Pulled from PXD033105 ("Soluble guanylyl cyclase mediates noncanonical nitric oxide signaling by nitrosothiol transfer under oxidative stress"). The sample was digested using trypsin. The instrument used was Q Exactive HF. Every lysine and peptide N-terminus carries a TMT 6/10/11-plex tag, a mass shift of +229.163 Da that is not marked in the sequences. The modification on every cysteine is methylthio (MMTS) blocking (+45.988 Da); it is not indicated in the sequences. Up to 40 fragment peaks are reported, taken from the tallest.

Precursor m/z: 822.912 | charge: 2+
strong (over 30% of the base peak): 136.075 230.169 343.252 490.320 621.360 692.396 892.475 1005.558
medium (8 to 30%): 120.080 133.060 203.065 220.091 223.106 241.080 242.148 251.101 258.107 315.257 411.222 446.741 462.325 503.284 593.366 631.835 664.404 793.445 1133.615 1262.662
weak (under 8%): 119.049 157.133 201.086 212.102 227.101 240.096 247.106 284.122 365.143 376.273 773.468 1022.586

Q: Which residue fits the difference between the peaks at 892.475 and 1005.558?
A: The spacing comes out at 113.083. That corresponds to leucine or isoleucine (L/I), residue mass 113.084.

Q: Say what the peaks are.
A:
133.06 → y1 +N
220.09 → y2 +S
343.25 → b1 +L
490.32 → b2 +F
621.36 → b3 +M
692.40 → b4 +A
892.48 → b6 +Q[Deamidated]A
1005.56 → b7 +L
1133.62 → b8 +Q
1262.66 → b9 +E
203.07 → y2-NH3
365.14 → y3-H2O
315.26 → a1
462.33 → a2
593.37 → a3
664.40 → a4
201.09 → int. AQ[Deamidated]
223.11 → int. YS-CO
240.10 → int. QE-H2O
242.15 → int. LQ
251.10 → int. YS
258.11 → int. QE
120.08 → imm. F
136.08 → imm. Y
230.17 → whole tag

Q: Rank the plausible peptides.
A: LFMAQ[Deamidated]ALQEYSN [probable]

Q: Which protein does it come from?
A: Eukaryotic translation initiation factor 3 subunit H (Eif3h, Q6P9U8, Rattus norvegicus), residues 341 to 352; number of other genes with the same peptide: 1.

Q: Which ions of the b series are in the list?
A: b1, b2, b3, b4, b6, b7, b8 and b9.

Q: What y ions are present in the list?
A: y1 and y2.